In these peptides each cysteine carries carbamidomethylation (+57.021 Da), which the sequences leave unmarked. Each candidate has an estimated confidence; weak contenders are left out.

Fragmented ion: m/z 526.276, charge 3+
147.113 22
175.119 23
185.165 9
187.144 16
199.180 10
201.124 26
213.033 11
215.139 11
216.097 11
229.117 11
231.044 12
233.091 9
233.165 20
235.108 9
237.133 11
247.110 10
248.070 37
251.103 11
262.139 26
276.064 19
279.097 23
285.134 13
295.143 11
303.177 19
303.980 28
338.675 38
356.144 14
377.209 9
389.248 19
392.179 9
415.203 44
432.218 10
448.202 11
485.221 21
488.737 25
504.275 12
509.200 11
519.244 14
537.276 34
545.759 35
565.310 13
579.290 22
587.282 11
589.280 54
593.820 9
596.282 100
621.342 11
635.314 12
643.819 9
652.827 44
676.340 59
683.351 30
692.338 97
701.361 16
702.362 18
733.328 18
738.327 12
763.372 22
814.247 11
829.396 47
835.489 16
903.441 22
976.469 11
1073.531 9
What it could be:
1. HVITYSLSPFEQR [near certain]
Molecular formula: C72H109N19O21
Calculated monoisotopic mass: 1575.8045 Da
Share of listed intensity explained: 18%
Cleavages seen: 8 of 12
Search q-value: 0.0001
Peak assignments: y5 (676.340), y5^2+ (338.675), b6-H2O (683.351), y1 (175.119), y6 (763.372), y4 (579.290), y2 (303.177), b6 (701.361), b2 (237.133), y3 (432.218)

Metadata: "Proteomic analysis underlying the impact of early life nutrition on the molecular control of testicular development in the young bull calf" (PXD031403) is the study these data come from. Source species: Bos taurus. Recorded for this sample: material: testes parenchyma. Peptides were generated by digestion with trypsin. Precursors were fragmented using HCD; instrument: Q Exactive.